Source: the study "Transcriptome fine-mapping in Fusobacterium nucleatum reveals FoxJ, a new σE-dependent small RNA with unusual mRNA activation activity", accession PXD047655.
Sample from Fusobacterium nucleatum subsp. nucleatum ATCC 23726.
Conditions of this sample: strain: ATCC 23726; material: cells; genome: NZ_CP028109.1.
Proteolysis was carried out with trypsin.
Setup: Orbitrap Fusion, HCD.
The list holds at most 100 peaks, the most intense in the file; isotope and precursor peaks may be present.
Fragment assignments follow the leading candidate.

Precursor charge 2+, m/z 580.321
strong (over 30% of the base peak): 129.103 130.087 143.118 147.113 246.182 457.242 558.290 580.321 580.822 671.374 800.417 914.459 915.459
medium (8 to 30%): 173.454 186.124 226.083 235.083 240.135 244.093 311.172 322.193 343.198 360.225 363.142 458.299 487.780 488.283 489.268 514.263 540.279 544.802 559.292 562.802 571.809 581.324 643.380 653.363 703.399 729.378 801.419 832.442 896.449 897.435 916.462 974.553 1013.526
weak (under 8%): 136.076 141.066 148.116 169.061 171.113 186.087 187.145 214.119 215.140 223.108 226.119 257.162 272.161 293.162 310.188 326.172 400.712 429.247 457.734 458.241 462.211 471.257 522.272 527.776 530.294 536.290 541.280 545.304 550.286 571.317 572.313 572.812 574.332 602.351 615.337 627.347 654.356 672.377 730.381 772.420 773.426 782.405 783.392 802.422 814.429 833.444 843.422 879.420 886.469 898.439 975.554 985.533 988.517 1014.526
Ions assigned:
- y1, 147.113
- y2, 246.182
- y3, 360.225
- y4, 489.268
- y5, 602.351
- y6, 703.399
- y7, 832.442
- y8, 974.553
- y8^2, 487.780
- y9^2, 544.802
- b2, 186.087
- b4, 457.242
- b5, 558.290
- b6, 671.374
- b7, 800.417
- b7^2, 400.712
- b8, 914.459
- b8^2, 457.734
- b9, 1013.526
- y1-18, 129.103
- y1-17, 130.087
- y3-17, 343.198
- y4-18, 471.257
- y7-18, 814.429
- y9-17^2, 536.290
- b2-17, 169.061
- b3-18, 310.188
- b3-17, 311.172
- b5-18, 540.279
- b6-18, 653.363
- b7-18, 782.405
- b7-17, 783.392
- b8-18, 896.449
- b8-17, 897.435
- a4, 429.247
- a5, 530.294
- a6, 643.380
- a7, 772.420
- a8, 886.469
- a9, 985.533
- precursor-18^2, 571.317
- precursor-17^2, 571.809
- precursor^2, 580.321
- NV-28 internal, 186.124
- TI-28 internal, 187.145
- NV internal, 214.119
- TI internal, 215.140
- EN-18 internal, 226.083
- EN internal, 244.093
- NK(me) internal, 257.162
- K(me)E internal, 272.161
- y1 M+1, 148.116
- b4 M+1, 458.241
- y8^2 M+1, 488.283
- b5-18 M+1, 541.280
- y9^2 M+1, 545.304
- b5 M+1, 559.292
- precursor-17^2 M+1, 572.313
- precursor-17^2 M+2, 572.812
- precursor^2 M+1, 580.822
- precursor^2 M+2, 581.324
- b6 M+1, 672.377
- b7 M+1, 801.419
- b7 M+2, 802.422
- y7 M+1, 833.444
- b8-17 M+1, 898.439
- b8 M+1, 915.459
- b8 M+2, 916.462
- y8 M+1, 975.554
- b9 M+1, 1014.526
Proposed peptide: ANK(me)ETIENVK 65% or ANK(me)ETLENVK 25%
I/L variants: identical fragment masses.